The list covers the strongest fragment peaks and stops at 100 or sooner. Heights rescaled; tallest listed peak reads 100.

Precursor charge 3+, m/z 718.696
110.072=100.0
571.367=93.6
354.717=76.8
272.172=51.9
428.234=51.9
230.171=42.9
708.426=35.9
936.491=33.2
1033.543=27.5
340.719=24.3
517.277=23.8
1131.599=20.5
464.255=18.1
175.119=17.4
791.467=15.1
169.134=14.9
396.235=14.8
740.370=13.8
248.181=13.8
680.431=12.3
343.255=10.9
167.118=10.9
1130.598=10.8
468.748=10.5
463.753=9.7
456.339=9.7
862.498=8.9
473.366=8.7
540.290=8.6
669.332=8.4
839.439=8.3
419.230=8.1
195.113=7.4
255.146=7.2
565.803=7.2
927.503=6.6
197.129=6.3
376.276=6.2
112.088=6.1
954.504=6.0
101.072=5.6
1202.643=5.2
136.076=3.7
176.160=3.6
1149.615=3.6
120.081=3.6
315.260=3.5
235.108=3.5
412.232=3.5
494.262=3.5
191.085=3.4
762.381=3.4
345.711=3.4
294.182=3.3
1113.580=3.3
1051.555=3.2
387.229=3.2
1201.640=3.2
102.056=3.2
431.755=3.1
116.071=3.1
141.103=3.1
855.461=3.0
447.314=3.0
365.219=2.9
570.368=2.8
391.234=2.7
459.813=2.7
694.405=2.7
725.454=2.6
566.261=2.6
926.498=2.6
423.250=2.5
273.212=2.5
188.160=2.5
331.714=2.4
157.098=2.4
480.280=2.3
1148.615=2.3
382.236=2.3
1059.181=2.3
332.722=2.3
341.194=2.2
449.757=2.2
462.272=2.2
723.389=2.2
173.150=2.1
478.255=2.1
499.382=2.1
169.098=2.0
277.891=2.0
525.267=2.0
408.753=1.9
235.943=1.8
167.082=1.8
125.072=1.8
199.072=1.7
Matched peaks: 101.07: Q immonium, 102.06: E immonium, 110.07: H immonium, 112.09: R-NH3 immonium, 141.10: internal AP-CO, 167.12: internal PP-CO, 169.10: internal AP, 169.13: internal PV-CO, 175.12: y1, 195.11: internal PP, 197.13: internal PV, 230.17: intact tag, 255.15: y2-NH3, 272.17: y2, 294.18: internal PPV, 315.26: a1, 341.19: y3-H3PO4, 343.26: b1, 345.71: b4-H2O²⁺, 354.72: b4²⁺, 365.22: internal PPVA, 391.23: internal PPPV, 412.23: y4-H3PO4, 419.23: b5-H2O²⁺, 428.23: b5²⁺, 456.34: b2, 462.27: internal PPPVA, 463.75: b6²⁺, 468.75: y9-H3PO4²⁺, 494.26: internal PPVAE, 517.28: y10-H3PO4²⁺, 525.27: internal PVAEQ, 540.29: y5-H3PO4, 565.80: y11-H3PO4²⁺, 566.26: y10²⁺, 571.37: b3, 669.33: y6-H3PO4, 680.43: a4, 708.43: b4, 740.37: y7-H3PO4, 791.47: b5-CH4SO, 839.44: y8-H3PO4, 855.46: b5, 862.50: b6-CH4SO, 926.50: b6, 936.49: y9-H3PO4, 1033.54: y10-H3PO4, 1130.60: y11-H3PO4, 1201.64: y12-H3PO4
Matches: {"(tmt)-LLDHM(ox)APPPVAEQAS(ph)PR": 0.99}
Formula: C88[13C]4H150N24[15N]O30PS
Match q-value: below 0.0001
Taxon: Mus musculus
Observed mass: 2153.066 Da

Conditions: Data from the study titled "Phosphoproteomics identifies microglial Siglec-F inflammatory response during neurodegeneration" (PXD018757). Organism of origin: Mus musculus. Experimental condition: method: TMT labelled, phosphopeptide enrichment, LC-MS/MS. The peptides result from digestion with trypsin. Fragmentation mode: HCD.